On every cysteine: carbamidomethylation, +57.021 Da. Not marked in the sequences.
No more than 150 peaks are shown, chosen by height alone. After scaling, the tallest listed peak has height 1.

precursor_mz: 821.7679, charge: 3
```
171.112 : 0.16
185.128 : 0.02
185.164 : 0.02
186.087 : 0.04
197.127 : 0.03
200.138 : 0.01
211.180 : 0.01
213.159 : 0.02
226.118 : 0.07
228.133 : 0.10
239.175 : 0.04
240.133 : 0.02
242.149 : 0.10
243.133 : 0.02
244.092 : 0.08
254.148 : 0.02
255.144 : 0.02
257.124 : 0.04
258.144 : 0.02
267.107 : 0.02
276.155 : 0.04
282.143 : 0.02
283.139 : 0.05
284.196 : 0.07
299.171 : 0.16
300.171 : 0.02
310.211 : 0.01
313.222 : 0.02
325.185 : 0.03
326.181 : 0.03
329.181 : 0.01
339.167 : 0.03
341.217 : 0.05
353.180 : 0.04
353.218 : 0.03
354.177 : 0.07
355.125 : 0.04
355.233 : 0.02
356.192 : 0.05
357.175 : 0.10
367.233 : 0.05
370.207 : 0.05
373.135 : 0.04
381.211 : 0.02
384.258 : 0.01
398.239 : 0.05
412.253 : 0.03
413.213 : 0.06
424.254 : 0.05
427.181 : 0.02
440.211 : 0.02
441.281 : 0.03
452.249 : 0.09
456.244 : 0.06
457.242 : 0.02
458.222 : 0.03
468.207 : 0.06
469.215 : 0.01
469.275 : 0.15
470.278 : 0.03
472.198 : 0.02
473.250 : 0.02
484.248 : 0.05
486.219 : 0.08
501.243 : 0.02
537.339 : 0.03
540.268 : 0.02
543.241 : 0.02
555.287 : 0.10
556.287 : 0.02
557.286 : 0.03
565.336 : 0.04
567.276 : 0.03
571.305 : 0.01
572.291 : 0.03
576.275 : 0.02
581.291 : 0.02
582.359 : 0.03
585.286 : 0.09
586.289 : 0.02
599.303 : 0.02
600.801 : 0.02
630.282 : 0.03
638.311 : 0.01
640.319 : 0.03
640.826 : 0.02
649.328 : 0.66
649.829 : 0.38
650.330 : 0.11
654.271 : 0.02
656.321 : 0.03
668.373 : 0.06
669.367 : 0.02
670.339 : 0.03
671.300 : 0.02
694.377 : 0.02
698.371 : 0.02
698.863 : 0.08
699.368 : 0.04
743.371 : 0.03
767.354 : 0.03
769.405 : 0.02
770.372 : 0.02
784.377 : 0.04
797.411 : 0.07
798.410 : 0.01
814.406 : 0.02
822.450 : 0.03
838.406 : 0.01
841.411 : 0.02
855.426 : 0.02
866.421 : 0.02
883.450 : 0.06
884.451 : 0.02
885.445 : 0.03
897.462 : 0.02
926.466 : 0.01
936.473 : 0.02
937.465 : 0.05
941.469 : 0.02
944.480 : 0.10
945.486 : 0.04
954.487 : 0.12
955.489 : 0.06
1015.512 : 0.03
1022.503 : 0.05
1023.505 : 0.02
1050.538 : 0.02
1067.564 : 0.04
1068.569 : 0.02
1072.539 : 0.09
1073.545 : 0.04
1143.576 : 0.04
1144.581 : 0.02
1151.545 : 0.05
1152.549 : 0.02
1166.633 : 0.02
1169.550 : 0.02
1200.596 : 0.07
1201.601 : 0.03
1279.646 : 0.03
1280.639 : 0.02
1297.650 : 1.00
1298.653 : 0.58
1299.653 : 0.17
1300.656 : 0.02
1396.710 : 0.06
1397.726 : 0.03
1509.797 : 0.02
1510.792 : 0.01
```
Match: AVLNAIEDGALVPGAGAFEIAAHEK
Probability: 99%
Molecular formula: C110H175N29O35; Theoretical neutral mass: 2462.2805 Da; Mass error: +0.5 ppm; Matched intensity: 78%; Protein match: T-complex protein 1 subunit zeta (TRIADDRAFT_38421, B3SAN6)
Peak identities: y(2) = 276.155, y(3) = 413.213, y(4) = 484.248, y(5) = 555.287, y(6) = 668.373, y(7) = 797.411, y(8) = 944.480, y(9) = 1015.512, y(10) = 1072.539, y(11) = 1143.576, y(11)^2 = 572.291, y(12) = 1200.596, y(12)^2 = 600.801, y(13) = 1297.650, y(13)^2 = 649.328, y(14) = 1396.710, y(14)^2 = 698.863, y(15) = 1509.797, y(19)^2 = 941.469, b(2) = 171.112, b(3) = 284.196, b(4) = 398.239, b(5) = 469.275, b(6) = 582.359, b(9) = 883.450, b(10) = 954.487, b(11) = 1067.564, b(12) = 1166.633, y(2)-H2O = 258.144, y(8)-H2O = 926.466, y(13)-H2O = 1279.646, y(13)-H2O^2 = 640.319, b(4)-NH3 = 381.211, b(5)-NH3 = 452.249, b(6)-NH3 = 565.336, b(7)-NH3 = 694.377, b(9)-NH3 = 866.421, b(10)-H2O = 936.473, b(10)-NH3 = 937.465, b(11)-NH3 = 1050.538, a(5) = 441.281, int(AI) = 185.128, int(VL-CO) = 185.164, int(NA) = 186.087, int(VP) = 197.127, int(LN-CO) = 200.138, int(VL) = 213.159, int(PGA) = 226.118, int(LN) = 228.133, int(GAL) = 242.149, int(IE) = 243.133, int(DGA) = 244.092, int(VPG) = 254.148, int(GAGA) = 257.124, int(HE) = 267.107, int(PGAG) = 283.139, int(LNA) = 299.171, int(LVP) = 310.211, int(VPGA) = 325.185, int(GALV) = 341.217, int(PGAGA) = 354.177, int(DGAL) = 357.175, int(LVPG) = 367.233, int(EDGA) = 373.135, int(LNAI) = 412.253, int(PGAGAF) = 501.243, int(LNA) iso1 = 300.171, b(5) iso1 = 470.278, y(5) iso1 = 556.287, y(13)-H2O^2 iso1 = 640.826, y(13)^2 iso1 = 649.829, y(13)^2 iso2 = 650.330, y(14)^2 iso1 = 699.368, y(7) iso1 = 798.410, b(9) iso1 = 884.451, y(8) iso1 = 945.486, b(10) iso1 = 955.489, b(11) iso1 = 1068.569, y(10) iso1 = 1073.545, y(11) iso1 = 1144.581, y(12) iso1 = 1201.601, y(13)-H2O iso1 = 1280.639, y(13) iso1 = 1298.653, y(13) iso2 = 1299.653, y(13) iso3 = 1300.656, y(15) iso1 = 1510.792

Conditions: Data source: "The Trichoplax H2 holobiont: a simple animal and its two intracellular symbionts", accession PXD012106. Origin (species): Trichoplax sp. H2. Digestion protease: trypsin. The fragmentation method was HCD, and the measurements were made on Q Exactive.